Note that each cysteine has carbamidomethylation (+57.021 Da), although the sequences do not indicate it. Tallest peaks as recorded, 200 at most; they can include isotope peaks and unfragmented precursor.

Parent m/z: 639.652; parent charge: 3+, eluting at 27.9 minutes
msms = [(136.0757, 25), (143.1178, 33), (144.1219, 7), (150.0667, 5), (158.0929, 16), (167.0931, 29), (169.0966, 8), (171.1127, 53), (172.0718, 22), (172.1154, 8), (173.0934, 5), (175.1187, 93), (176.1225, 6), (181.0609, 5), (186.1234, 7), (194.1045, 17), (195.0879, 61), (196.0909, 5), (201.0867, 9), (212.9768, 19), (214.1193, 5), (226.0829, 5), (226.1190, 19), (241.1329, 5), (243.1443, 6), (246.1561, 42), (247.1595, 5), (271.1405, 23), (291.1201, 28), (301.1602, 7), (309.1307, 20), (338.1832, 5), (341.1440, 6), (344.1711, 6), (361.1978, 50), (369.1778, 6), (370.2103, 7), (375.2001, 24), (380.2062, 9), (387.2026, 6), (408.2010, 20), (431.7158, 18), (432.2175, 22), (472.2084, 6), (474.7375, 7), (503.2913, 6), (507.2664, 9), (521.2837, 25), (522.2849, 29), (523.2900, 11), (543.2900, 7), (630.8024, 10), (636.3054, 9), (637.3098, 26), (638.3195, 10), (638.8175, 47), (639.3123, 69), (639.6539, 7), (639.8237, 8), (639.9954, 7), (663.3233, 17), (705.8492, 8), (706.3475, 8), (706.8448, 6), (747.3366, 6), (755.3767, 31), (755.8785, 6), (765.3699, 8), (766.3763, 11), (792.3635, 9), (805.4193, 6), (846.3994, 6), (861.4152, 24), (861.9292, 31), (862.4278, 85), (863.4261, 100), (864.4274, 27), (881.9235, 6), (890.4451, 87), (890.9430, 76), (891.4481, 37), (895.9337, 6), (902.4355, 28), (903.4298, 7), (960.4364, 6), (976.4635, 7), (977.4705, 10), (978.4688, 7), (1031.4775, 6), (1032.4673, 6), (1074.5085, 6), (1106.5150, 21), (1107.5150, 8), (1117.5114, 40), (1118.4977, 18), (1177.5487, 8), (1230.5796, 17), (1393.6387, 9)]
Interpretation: HGNVVYLGERECSIQR
Chance of being right: 99%
Other possibilities: none
PTMs: only the fixed ones | Molecular formula: C80H129N27O26S | Theoretical neutral mass: 1915.9323 Da | Share of listed intensity explained: 41% | Residues whose order the peaks leave open: Y6-E9, S13-Q15
Identified fragments:
- immonium Y, 136.0757
- y1-NH3, 158.0929
- a2, 167.0931
- y1, 175.1187
- y1+i, 176.1225
- b2, 195.0879
- b2+i, 196.0909
- y4-H2O^2, 243.1443
- int. GNV, 271.1405
- b3-H2O, 291.1201
- b3, 309.1307
- int. GNVV, 370.2103
- a4, 380.2062
- b4, 408.2010
- y7^2, 474.7375
- y4, 503.2913
- b5, 507.2664
- precursor^3, 639.6539
- y5, 663.3233
- y11^2, 705.8492
- y11^2+i, 706.3475
- y11^2+2i, 706.8448
- y12^2, 755.3767
- y12^2+i, 755.8785
- b7-NH3, 766.3763
- y6, 792.3635
- y14^2, 861.9292
- y15-NH3^2, 881.9235
- y15^2, 890.4451
- y15^2+i, 890.9430
- y15^2+2i, 891.4481
- y9-NH3, 1117.5114
- y10-NH3, 1230.5796
- y11-NH3, 1393.6387

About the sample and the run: The sample comes from Hyphomicrobium sp. MC8b. Conditions of this sample: strain: MC8b; material: cells; medium: mineral minimal medium; time: exponential phase; genome: PRJEB40967. Enzymatic digestion was performed using trypsin. Acquisition was done on Q Exactive HF.